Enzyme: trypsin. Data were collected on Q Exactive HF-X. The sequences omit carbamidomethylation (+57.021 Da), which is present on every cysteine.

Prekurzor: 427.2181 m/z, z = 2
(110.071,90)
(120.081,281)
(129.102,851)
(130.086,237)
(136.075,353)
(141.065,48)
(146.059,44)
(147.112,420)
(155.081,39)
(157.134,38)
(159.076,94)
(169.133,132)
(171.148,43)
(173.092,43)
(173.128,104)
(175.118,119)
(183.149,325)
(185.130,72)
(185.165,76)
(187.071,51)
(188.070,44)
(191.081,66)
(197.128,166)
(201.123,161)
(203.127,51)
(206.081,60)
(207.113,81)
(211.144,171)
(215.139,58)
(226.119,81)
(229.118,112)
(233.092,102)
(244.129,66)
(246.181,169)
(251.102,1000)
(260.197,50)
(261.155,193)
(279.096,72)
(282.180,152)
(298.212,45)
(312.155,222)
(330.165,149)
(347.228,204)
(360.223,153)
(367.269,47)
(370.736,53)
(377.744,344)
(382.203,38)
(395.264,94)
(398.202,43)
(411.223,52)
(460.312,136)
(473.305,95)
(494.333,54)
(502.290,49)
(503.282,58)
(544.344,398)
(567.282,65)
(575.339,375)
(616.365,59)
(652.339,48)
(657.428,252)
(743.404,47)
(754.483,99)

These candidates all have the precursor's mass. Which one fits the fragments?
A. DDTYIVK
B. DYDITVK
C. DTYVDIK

Answer: B

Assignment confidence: near certain
Ions assigned: a2 at 251.102 | y1-H2O at 129.102 | y1 at 147.112 | y5 at 575.339 | immonium Y at 136.075 | y1-NH3 at 130.086 | DIT-H2O internal at 312.155 | y3 at 347.228 | y2 at 246.181 | DIT internal at 330.165 | y4 at 460.312 | b2 at 279.096